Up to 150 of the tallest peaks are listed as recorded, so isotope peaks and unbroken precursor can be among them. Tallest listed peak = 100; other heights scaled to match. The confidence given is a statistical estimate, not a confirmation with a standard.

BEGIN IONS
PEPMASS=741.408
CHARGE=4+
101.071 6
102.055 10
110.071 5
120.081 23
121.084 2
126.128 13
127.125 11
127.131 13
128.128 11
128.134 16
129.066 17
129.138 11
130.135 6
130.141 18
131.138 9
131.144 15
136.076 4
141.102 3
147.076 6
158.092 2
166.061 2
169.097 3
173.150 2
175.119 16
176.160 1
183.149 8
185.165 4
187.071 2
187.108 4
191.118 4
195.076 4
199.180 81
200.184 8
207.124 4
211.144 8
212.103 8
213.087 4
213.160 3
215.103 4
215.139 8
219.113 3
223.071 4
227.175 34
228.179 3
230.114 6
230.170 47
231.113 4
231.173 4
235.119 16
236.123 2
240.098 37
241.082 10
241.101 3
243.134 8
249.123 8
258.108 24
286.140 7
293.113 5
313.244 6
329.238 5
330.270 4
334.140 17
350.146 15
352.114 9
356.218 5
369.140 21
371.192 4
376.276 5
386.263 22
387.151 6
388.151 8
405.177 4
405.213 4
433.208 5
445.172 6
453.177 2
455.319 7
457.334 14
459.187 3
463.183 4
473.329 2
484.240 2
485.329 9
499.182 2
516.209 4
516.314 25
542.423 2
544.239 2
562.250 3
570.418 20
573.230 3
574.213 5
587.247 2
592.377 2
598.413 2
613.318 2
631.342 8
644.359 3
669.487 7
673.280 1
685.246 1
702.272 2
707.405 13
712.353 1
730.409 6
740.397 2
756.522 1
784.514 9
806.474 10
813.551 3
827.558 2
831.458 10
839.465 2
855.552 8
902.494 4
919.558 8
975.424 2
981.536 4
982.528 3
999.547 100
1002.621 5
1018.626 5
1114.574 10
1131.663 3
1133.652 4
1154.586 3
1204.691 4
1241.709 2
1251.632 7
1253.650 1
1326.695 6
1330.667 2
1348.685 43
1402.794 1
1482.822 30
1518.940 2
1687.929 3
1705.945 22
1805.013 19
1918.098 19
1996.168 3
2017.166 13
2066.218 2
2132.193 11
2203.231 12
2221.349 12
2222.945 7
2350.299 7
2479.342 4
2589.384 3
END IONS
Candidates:
1) LLEQEFADVIVK(tmt)PHDPATVDEVLR (99%)
PTMs: a TMT 6/10/11-plex tag on K12
Elemental formula: C131[13C]4H217N32[15N]O41
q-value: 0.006
Protein match: Cornulin (CRNN, Q9UBG3)
Species: Homo sapiens
Fragment assignments: y1 (175.119), y4 (516.314), y5 (631.342), y6 (730.409), y7 (831.458), y8 (902.494), y9 (999.547), y10 (1114.574), y11 (1251.632), y12 (1348.685), y13 (1705.945), y14 (1805.013), y15 (1918.098), y16 (2017.166), y18 (2203.231), y19 (2350.299), y20 (2479.342), b2 (227.175), b3 (356.218), b5 (613.318), y1-NH3 (158.092), y9-H2O (981.536), y12-H2O (1330.667), y13-H2O (1687.929), y21-H2O (2589.384), a2 (199.180), internal PA-CO (141.102), internal PA (169.097), internal VI-CO (185.165), internal AD (187.071), internal DV-CO (187.108), internal FA-CO (191.118), internal PH-CO (207.124), internal DP (213.087), internal VI (213.160), internal DV (215.103), internal LE-CO (215.139), internal FA (219.113), internal EQ-CO (230.114), internal PH (235.119), internal EQ-H2O (240.098), internal LE (243.134), internal EQ (258.108), internal ADV (286.140), internal FAD (334.140), internal PHD (350.146), internal EQE-H2O (369.140), internal LEQ (371.192), internal EQE (387.151), internal QEF (405.177), internal FADV (433.208), internal K(tmt)P (455.319), internal VK(tmt) (457.334), internal EFAD (463.183), internal PATVD (484.240), internal IVK(tmt) (570.418), internal K(tmt)PH (592.377), internal VIVK(tmt) (669.487), internal K(tmt)PHD (707.405), Imm-Q (101.071), Imm-E (102.055), Imm-H (110.071), Imm-F (120.081), cleaved tag (230.170), tag reporter (126.128), tag reporter (127.125), tag reporter (127.131), tag reporter (128.128), tag reporter (128.134), tag reporter (129.138), tag reporter (130.135), tag reporter (130.141), tag reporter (131.138), tag reporter (131.144), Imm-F M+1 (121.084), a2 M+1 (200.184), b2 M+1 (228.179), cleaved tag M+1 (231.173), internal PH M+1 (236.123), internal EQ-H2O M+1 (241.101)

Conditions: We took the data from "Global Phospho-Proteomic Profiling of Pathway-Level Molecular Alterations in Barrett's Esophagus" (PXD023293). Sample organism: Homo sapiens. Experimental condition: material: esophageal biopsy; multiplexed: Barrett's esophagus, paired adjacent normal and non-Barrett's control biopsies. Digest: trypsin. The measurements were made on Q Exactive HF-X. Fragment m/z values are singly charged equivalents where a charge could be assigned, and as recorded otherwise.